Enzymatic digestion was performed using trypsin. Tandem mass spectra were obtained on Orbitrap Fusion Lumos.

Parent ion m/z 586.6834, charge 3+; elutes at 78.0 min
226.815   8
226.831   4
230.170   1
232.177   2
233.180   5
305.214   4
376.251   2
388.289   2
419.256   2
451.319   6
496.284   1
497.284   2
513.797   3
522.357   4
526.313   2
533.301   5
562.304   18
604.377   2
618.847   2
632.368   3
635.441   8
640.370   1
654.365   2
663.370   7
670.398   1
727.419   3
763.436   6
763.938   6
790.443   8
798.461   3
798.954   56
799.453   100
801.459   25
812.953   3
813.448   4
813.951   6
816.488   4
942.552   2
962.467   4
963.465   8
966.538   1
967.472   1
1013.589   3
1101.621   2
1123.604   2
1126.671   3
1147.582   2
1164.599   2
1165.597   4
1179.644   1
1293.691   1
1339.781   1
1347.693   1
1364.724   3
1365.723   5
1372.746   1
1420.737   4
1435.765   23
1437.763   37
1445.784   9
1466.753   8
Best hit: [TMTpro]-NNVLALGDLAK[TMTpro] plus a sodium ion in place of a proton (+21.982 Da), site not determined, medium
Peak assignments: 635.44 = y3; 451.32 = y1; 533.30 = b2; 305.21 = intact tag; 522.36 = y2; 816.49 = b5; 1126.67 = y8; 632.37 = b3; 1013.59 = y7; 942.55 = y6; 1123.60 = b8; 419.26 = b1; 604.38 = a3; 670.40 = y10++; 1339.78 = y10